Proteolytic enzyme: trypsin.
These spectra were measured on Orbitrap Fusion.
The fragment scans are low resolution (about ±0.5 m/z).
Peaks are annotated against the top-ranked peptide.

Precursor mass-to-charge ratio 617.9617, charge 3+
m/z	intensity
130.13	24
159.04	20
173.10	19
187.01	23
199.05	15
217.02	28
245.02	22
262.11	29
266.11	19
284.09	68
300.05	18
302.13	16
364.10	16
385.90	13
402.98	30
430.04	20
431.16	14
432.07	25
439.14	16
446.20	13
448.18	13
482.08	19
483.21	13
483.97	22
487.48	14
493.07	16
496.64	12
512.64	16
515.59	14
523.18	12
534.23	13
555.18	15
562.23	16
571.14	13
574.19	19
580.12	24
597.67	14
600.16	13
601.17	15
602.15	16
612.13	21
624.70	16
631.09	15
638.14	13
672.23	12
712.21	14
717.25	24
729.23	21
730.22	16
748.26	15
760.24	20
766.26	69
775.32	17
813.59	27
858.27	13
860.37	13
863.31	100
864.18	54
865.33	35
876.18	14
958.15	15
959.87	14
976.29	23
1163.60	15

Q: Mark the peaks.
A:
284.09,y2+ +HK
562.23,y4+ +YD
766.26,y6+ +FG
863.31,y7+ +P
432.07,y7++
262.11,b2+ +FN
448.18,b3+ +W
439.14,b7++
266.11,y2-H2O+
601.17,y5-H2O+
602.15,y5-NH3+
748.26,y6-H2O+
245.02,b2-NH3+
672.23,b5-H2O+
729.23,b6-H2O+
858.27,b7-H2O+
612.13,precursor-H2O+++
159.04,W immonium
864.18,y7+ isotope

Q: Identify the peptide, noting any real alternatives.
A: FNWELGELPFGYDHK
ID confidence: confident, 99%
Could also be: none found

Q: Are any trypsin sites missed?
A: No missed sites.

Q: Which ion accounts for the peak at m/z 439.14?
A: m/z 439.14: b7++, the first 7 residues (FNWELGE), charge 2+.